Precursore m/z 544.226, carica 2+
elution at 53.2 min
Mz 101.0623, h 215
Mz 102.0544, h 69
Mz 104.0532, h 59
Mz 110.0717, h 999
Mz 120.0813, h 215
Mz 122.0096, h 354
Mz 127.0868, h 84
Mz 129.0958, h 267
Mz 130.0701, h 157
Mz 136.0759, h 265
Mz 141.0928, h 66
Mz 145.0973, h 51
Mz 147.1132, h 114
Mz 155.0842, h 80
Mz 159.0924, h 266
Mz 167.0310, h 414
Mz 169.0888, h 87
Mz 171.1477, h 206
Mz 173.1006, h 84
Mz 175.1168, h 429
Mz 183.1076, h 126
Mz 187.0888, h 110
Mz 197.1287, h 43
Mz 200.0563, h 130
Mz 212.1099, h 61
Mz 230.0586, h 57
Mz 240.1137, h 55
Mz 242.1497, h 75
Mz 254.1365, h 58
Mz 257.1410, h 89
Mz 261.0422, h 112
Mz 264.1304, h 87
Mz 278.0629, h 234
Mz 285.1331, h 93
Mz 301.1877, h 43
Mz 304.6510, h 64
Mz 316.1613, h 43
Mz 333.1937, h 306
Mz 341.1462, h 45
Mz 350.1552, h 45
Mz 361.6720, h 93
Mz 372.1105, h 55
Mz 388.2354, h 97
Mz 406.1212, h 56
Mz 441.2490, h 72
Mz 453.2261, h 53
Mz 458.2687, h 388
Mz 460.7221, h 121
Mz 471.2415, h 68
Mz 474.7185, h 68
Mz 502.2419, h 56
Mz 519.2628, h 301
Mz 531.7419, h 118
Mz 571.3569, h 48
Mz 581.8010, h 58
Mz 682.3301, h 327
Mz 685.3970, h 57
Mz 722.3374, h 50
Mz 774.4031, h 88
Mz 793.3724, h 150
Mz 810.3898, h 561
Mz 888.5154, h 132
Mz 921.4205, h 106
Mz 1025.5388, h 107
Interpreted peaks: 175.1168 y1, 519.2628 y4, 682.3301 y5, 810.3898 y6, 278.0629 b2, 406.1212 b3, 316.1613 y3-NH3, 502.2419 y4-NH3, 921.4205 y7-NH3, 460.7221 y7-H2O++, 122.0096 a1, 136.0759 Y immonium, 159.0924 W immonium
Candidate: C[Methylthio]QQYWGTR
Probability: 99%
Mods: methylthio (MMTS) blocking on C1
Chemical formula: C46H66N14O13S2
Share of listed intensity explained: 33%
Backbone bonds with an ion: 4 of 7
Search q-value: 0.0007
From protein: Chymotrypsin like (CTRL, A0A8V0ZU28)
Protein's organism: Gallus gallus
Cleavage: one end was not made by the enzyme
Order taken from the database: C1-Q2, W5-T7

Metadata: Source organism: Gallus gallus. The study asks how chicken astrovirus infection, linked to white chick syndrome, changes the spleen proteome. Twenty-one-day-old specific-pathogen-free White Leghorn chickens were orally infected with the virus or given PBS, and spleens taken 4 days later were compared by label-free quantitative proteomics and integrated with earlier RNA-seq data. Experimental condition: strain: specific-pathogen-free White Leghorn; material: spleen; time: 4 days post-infection. Digest: trypsin. Acquisition instrument: Q Exactive.